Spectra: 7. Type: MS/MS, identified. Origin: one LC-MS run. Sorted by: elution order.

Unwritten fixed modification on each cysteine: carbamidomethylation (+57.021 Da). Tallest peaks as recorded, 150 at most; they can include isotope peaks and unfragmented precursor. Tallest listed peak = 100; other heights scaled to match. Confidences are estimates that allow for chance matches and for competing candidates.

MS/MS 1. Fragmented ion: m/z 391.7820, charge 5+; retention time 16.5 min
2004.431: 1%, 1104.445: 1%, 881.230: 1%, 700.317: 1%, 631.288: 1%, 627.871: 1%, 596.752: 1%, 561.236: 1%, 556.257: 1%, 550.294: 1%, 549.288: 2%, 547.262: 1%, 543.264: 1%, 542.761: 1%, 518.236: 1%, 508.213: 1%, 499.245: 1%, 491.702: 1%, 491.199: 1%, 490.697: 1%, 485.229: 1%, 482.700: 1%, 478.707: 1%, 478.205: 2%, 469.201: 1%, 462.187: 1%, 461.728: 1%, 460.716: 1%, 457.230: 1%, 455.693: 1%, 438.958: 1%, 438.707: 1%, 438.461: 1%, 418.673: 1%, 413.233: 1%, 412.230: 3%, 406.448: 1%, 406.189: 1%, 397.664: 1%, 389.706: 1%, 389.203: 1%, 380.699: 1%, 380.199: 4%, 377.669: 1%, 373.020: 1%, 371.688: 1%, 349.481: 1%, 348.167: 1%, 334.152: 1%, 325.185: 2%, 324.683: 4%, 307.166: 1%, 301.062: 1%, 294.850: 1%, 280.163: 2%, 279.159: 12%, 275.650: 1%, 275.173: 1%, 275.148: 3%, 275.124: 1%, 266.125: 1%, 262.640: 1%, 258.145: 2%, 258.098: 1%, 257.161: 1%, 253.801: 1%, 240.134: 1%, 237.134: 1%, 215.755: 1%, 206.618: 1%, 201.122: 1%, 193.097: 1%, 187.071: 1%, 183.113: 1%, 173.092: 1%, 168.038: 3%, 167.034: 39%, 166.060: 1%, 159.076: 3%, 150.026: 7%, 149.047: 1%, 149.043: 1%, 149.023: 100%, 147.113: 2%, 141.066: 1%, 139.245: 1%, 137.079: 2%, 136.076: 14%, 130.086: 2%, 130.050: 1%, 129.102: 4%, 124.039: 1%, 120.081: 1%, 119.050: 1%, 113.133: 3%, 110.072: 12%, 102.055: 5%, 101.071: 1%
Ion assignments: 147.113 (y1 +K) | 275.173 (y2 +Q) | 412.230 (y3 +H) | 206.618 (y3^2+) | 549.288 (y4 +H) | 275.148 (y4^2+) | 324.683 (y5^2+ +V) | 389.203 (y6^2+ +E) | 499.245 (y8^2+ +GY) | 542.761 (y9^2+ +S) | 547.262 (y13^3+) | 187.071 (b2 +DA) | 508.213 (b9^2+) | 129.102 (y1-18) | 130.086 (y1-17) | 257.161 (y2-18) | 258.145 (y2-17) | 380.199 (y6-18^2+) | 461.728 (y7-18^2+) | 159.076 (a2) | 101.071 (immonium Q) | 102.055 (immonium E) | 110.072 (immonium H) | 120.081 (immonium F) | 136.076 (immonium Y) | 137.079 (immonium Y isotope) | 275.650 (y4^2+ isotope) | 325.185 (y5^2+ isotope) | 380.699 (y6-18^2+ isotope) | 389.706 (y6^2+ isotope) | 413.233 (y3 isotope) | 543.264 (y9^2+ isotope) | 550.294 (y4 isotope)
Assignment: DAEFRHDSGYEVHHQK [0.90]
Modified residues: none
Precursor mass error: +0.9 ppm
Peptide ends: one end was not made by the enzyme
Residues the ladder does not order: D1-A2, F4-D7

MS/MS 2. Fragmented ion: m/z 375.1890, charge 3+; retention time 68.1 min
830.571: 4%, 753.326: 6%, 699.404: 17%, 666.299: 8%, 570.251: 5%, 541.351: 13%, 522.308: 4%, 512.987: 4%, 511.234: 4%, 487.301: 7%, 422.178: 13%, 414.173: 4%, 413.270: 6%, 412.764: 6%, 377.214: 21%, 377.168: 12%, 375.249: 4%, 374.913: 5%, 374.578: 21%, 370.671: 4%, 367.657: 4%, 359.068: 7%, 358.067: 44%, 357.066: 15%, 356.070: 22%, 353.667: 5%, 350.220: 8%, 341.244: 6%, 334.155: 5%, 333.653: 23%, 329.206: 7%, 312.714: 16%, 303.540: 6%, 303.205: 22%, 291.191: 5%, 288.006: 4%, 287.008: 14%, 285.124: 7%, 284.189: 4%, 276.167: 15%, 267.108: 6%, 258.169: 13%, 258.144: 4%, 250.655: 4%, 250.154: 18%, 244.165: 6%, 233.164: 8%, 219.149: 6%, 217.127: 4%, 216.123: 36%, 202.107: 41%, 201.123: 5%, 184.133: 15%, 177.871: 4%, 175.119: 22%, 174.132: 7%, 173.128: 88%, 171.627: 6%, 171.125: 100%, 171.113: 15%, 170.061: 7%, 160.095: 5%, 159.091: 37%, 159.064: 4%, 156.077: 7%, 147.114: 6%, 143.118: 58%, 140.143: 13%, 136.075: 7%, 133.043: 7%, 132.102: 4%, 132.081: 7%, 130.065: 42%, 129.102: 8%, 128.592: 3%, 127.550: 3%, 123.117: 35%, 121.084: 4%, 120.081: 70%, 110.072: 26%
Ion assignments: 156.077 (y1 +H) | 422.178 (y3 +HE) | 666.299 (y5 +PF) | 333.653 (y5^2+) | 753.326 (y6 +S) | 377.168 (y6^2+) | 201.123 (b2 +SL) | 258.144 (b3 +G) | 267.108 (y2-18) | 173.128 (a2) | 110.072 (immonium H) | 120.081 (immonium F) | 121.084 (immonium F isotope) | 174.132 (a2 isotope) | 334.155 (y5^2+ isotope)
Assignment: SLGISPFHEH [0.90]
Modified residues: none
Precursor mass error: -0.6 ppm
Peptide ends: one end was not made by the enzyme
Residues the ladder does not order: S1-L2, P6-F7, H8-E9

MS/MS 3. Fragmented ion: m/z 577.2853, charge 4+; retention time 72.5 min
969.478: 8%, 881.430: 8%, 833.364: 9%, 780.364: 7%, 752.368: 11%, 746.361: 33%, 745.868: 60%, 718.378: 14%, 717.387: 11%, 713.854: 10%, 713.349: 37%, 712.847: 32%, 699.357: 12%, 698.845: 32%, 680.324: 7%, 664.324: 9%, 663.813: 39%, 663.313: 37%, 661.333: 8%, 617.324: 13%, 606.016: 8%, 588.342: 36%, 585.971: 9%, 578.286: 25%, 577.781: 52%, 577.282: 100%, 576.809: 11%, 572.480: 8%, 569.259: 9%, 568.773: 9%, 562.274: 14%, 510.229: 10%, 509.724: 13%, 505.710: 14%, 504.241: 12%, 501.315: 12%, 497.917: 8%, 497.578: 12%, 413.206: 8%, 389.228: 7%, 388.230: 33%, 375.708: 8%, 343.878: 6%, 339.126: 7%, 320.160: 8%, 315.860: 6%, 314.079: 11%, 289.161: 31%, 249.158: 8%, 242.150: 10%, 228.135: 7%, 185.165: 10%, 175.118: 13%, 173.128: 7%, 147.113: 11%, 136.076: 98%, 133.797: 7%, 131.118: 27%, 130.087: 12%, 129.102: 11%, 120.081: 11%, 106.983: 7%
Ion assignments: 147.113 (y1 +K) | 504.241 (y4 +NNE) | 617.324 (y5 +L) | 718.378 (y6 +T) | 881.430 (y7 +Y) | 663.313 (b11^2+) | 712.847 (b12^2+ +V) | 129.102 (y1-18) | 130.087 (y1-17) | 568.773 (b9-17^2+) | 320.160 (int GVY) | 136.076 (immonium Y) | 663.813 (b11^2+ isotope) | 713.349 (b12^2+ isotope) | 713.854 (b12^2+ 2nd isotope)
Assignment: NYYRLRTEGDGVYTLNNEK selected as M+1 [0.90]
Modified residues: none
Residues the ladder does not order: N1-G11, N16-E18

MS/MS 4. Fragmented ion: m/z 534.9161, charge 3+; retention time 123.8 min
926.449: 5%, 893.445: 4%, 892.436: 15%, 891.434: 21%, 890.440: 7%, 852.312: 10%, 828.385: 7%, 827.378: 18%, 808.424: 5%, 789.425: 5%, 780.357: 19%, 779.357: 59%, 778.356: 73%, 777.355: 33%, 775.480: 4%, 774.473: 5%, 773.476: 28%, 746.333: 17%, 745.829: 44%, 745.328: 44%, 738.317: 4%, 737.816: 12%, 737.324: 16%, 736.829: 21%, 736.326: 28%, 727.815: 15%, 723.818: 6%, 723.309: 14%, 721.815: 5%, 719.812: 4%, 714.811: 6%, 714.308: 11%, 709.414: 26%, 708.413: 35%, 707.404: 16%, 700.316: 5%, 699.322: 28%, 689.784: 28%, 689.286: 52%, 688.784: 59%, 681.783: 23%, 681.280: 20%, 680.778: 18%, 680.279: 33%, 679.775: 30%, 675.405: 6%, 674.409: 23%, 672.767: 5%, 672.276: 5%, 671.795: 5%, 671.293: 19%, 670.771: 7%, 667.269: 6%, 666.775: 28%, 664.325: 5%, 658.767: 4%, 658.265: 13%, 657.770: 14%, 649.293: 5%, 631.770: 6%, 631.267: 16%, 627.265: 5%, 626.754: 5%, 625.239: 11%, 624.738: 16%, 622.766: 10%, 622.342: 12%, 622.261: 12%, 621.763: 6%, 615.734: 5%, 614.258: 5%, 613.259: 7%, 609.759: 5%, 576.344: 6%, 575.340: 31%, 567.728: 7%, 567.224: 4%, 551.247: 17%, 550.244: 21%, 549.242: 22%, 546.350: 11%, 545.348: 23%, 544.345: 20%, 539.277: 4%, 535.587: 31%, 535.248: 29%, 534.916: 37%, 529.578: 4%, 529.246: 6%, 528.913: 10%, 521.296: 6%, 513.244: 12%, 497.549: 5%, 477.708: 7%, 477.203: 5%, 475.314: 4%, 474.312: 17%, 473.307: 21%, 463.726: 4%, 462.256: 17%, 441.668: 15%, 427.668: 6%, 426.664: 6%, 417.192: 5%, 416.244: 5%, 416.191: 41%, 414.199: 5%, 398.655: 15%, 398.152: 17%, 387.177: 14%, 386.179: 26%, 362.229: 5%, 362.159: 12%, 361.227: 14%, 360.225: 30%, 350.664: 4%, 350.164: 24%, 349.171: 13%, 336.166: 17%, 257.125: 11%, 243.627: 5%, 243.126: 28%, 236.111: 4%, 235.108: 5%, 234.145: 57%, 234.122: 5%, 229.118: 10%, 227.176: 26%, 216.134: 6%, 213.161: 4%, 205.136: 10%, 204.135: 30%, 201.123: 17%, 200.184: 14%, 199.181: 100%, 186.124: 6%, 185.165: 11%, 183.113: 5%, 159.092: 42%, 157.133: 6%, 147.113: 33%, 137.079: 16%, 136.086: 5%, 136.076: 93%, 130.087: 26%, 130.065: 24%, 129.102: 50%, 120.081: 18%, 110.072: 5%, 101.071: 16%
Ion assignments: 147.113 (y1 +K) | 234.145 (y2 +S) | 521.296 (y5 +STV) | 622.342 (y6 +T) | 631.267 (y11^2+) | 688.784 (y12^2+ +D) | 745.328 (y13^2+ +L) | 227.176 (b2 +LL) | 129.102 (y1-18) | 130.087 (y1-17) | 216.134 (y2-18) | 416.244 (y4-18) | 622.261 (y11-18^2+) | 679.775 (y12-18^2+) | 680.279 (y12-17^2+) | 736.326 (y13-18^2+) | 199.181 (a2) | 528.913 (p-18^3+) | 534.916 (p^3+) | 159.092 (immonium W) | 200.184 (a2 isotope) | 529.246 (p-18^3+ isotope) | 529.578 (p-18^3+ 2nd isotope) | 535.248 (p^3+ isotope) | 535.587 (p^3+ 2nd isotope) | 622.766 (y11-18^2+ isotope) | 631.770 (y11^2+ isotope) | 680.778 (y12-17^2+ isotope) | 681.280 (y12-17^2+ 2nd isotope) | 681.783 (y12-17^2+ 3rd isotope) | 689.286 (y12^2+ isotope) | 689.784 (y12^2+ 2nd isotope) | 736.829 (y13-18^2+ isotope) | 745.829 (y13^2+ isotope) | 746.333 (y13^2+ 2nd isotope)
Assignment: LLDNWDSVTSTVSK, carrying a calcium ion in place of two protons (+37.947 Da) at an undetermined site [0.90]
Taxon: Macaca mulatta

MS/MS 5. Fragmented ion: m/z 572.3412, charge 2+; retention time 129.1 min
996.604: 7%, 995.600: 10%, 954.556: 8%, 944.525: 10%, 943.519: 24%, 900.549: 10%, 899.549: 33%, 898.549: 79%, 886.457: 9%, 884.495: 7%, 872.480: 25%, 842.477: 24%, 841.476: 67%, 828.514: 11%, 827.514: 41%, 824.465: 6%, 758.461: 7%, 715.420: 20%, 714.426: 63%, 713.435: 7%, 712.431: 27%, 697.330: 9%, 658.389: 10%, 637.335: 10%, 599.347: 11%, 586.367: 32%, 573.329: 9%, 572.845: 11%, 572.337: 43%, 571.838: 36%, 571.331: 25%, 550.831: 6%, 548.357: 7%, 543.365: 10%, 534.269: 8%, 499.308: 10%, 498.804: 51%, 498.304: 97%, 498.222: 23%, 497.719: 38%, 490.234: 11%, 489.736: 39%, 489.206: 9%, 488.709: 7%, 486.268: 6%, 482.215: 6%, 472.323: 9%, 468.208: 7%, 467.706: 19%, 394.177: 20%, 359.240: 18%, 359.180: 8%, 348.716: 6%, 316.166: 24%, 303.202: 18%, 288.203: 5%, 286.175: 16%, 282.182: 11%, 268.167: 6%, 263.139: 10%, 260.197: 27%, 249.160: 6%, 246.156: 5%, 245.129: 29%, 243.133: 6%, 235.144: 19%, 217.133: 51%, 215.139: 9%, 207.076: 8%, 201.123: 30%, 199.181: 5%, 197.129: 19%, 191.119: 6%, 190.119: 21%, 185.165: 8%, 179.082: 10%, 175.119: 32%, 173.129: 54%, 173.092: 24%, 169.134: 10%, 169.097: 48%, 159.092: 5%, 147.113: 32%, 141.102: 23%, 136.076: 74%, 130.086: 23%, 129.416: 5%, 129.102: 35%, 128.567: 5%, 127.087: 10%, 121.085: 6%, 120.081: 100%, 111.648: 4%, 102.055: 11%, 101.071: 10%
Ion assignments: 175.119 (y1 +R) | 288.203 (y2 +L) | 359.240 (y3 +A) | 472.323 (y4 +L) | 586.367 (y5 +N) | 714.426 (y6 +Q) | 827.514 (y7 +L) | 898.549 (y8 +A) | 995.600 (y9 +P) | 498.304 (y9^2+) | 245.129 (b2 +FP) | 316.166 (b3 +A) | 217.133 (a2) | 571.838 (p^2+) | 282.182 (int PAL) | 101.071 (immonium Q) | 120.081 (immonium F) | 121.085 (immonium F isotope) | 498.804 (y9^2+ isotope) | 499.308 (y9^2+ 2nd isotope) | 572.337 (p^2+ isotope) | 828.514 (y7 isotope) | 899.549 (y8 isotope) | 900.549 (y8 2nd isotope) | 996.604 (y9 isotope)
Assignment: FPALQNLALR selected as M+1 [0.99]
Modified residues: none
Residues the ladder does not order: none

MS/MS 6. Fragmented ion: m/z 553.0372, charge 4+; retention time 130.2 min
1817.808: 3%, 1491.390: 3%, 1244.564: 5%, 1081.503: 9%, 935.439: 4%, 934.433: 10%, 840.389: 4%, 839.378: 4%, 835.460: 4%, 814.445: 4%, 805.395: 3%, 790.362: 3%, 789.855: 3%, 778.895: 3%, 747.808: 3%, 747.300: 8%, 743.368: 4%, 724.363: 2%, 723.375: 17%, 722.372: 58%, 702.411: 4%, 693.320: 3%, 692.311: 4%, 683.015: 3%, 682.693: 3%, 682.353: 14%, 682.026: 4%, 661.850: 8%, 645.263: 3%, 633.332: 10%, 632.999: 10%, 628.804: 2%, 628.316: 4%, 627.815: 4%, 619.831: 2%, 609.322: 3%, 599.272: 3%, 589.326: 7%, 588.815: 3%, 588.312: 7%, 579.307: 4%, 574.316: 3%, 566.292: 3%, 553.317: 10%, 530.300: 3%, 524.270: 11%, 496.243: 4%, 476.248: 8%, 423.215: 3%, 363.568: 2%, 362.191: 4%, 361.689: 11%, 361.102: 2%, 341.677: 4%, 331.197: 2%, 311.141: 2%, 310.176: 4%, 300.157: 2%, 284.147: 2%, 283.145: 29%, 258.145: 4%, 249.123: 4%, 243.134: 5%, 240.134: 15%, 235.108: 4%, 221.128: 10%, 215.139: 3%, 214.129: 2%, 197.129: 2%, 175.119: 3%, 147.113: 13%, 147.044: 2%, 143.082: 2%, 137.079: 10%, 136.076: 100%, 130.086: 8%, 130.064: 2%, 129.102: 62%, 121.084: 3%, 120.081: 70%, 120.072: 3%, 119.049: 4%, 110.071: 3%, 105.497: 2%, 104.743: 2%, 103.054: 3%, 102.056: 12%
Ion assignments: 147.113 (y1 +K) | 423.215 (y3 +FE) | 722.372 (y6 +PTT) | 361.689 (y6^2+) | 835.460 (y7 +I) | 632.999 (y15^3+) | 682.026 (y16^3+ +F) | 311.141 (b2 +YF) | 524.270 (b4 +GR) | 1244.564 (b9) | 743.368 (b11^2+ +KI) | 129.102 (y1-18) | 130.086 (y1-17) | 258.145 (y2-18) | 283.145 (a2) | 214.129 (int GR) | 215.139 (int EI-28) | 221.128 (int TF-28) | 243.134 (int EI) | 249.123 (int TF) | 300.157 (int PTT) | 102.056 (immonium E) | 120.081 (immonium F) | 136.076 (immonium Y) | 121.084 (immonium F isotope) | 137.079 (immonium Y isotope) | 284.147 (a2 isotope) | 362.191 (y6^2+ isotope) | 633.332 (y15^3+ isotope) | 723.375 (y6 isotope)
Assignment: YFGRWYEIEKIPTTFEK selected as M+2 [0.90]
Modified residues: none
Taxon: Macaca mulatta
Residues the ladder does not order: G3-R4, W5-E9, P12-T14, F15-E16

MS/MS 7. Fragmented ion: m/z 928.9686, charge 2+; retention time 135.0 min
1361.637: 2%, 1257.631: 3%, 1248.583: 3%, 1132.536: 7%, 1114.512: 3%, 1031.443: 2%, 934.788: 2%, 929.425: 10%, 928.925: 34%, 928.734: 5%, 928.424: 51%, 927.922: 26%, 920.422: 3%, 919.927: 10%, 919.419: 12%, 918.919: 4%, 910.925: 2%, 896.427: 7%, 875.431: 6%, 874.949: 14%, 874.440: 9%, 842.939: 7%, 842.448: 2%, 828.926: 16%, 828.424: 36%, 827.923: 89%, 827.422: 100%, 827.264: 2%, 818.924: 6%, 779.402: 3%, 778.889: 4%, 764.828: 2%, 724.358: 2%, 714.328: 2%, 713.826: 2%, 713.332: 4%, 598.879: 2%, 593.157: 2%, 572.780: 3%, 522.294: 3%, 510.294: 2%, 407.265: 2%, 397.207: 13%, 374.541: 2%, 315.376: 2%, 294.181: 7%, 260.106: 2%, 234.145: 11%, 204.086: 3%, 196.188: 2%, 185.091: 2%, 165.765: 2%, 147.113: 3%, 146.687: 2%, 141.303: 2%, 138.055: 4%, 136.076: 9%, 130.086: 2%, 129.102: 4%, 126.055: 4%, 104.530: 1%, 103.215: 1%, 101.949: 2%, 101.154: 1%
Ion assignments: 147.113 (y1 +K) | 234.145 (y2 +S) | 510.294 (y4 +LY) | 778.889 (y14^2+) | 827.422 (y15^2+ +P) | 397.207 (b4) | 129.102 (y1-18) | 130.086 (y1-17) | 185.091 (b2-18) | 294.181 (int PPV) | 407.265 (int PPVL) | 522.294 (int PPVLD) | 136.076 (immonium Y) | 827.923 (y15^2+ isotope) | 828.424 (y15^2+ 2nd isotope) | 828.926 (y15^2+ 3rd isotope)
Assignment: TTPPVLDSDGSYLLYSK selected as M+1 [0.90]
Modified residues: none
Residues the ladder does not order: V5-L13, L14-Y15

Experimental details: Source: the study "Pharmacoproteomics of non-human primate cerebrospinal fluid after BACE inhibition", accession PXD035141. Origin (species): Macaca mulatta. Pharmacoproteomics of rhesus macaque cerebrospinal fluid after a single oral dose of the BACE inhibitor MBI-4 or vehicle, to find in vivo BACE1 substrates. CSF was sampled before dosing and at 12 and 24 h after dosing, with three animals per dose level. Recorded for this sample: material: cerebrospinal fluid. Proteolytic enzyme: trypsin. The mass spectrometer used was Q Exactive, with HCD as the fragmentation method.